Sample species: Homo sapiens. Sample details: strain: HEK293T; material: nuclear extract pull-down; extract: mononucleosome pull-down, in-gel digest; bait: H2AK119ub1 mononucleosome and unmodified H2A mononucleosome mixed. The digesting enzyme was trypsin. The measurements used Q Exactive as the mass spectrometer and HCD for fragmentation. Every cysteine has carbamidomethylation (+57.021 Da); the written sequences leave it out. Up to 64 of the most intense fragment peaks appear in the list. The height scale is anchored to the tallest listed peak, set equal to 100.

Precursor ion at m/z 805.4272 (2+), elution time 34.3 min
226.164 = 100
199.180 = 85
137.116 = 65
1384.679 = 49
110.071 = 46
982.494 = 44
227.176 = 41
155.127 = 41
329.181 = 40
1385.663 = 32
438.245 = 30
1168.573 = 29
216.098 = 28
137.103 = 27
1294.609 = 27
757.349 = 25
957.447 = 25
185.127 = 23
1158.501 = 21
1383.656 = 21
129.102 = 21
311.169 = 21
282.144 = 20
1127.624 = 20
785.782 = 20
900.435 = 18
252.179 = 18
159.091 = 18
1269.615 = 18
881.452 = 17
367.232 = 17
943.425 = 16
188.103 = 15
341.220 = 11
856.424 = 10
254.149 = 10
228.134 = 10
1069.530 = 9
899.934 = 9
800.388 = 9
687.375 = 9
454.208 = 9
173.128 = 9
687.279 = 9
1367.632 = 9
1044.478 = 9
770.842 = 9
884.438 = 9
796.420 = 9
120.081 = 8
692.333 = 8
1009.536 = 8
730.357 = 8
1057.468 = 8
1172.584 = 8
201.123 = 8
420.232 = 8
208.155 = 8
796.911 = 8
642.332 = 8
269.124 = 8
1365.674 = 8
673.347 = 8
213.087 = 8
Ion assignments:
ion	m/z
y1 +K[Label:13C(6)15N(2)]	155.127
y2 +A	226.164
y4 +PD	438.245
y7 +NR[Label:13C(6)15N(4)]Y	881.452
y8 +T	982.494
y9 +W	1168.573
y10 +T	1269.615
y11 +N	1383.656
y11++	692.333
b2 +LL	227.176
b3 +N	341.220
b8	1009.536
b9 +Y	1172.584
b11 +PD	1384.679
y1-H2O	137.116
y4-H2O	420.232
y11-H2O	1365.674
b11-NH3	1367.632
a2	199.180
parent-H2O++	796.420
parent-NH3++	796.911
NT-CO internal	188.103
PD internal	213.087
NT internal	216.098
LN internal	228.134
LNT-H2O internal	311.169
LNT internal	329.181
imm(W)	159.091
Match: LLNTWTNR[Label:13C(6)15N(4)]YPDAK[Label:13C(6)15N(2)] - almost certain, 99%
PTMs: a heavy SILAC label on R8 and a heavy SILAC label on K13 | Calculated monoisotopic mass: 1608.8379 Da | Explained intensity: 58% | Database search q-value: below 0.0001 | Stretches of unproven order: N7-R8, P10-D11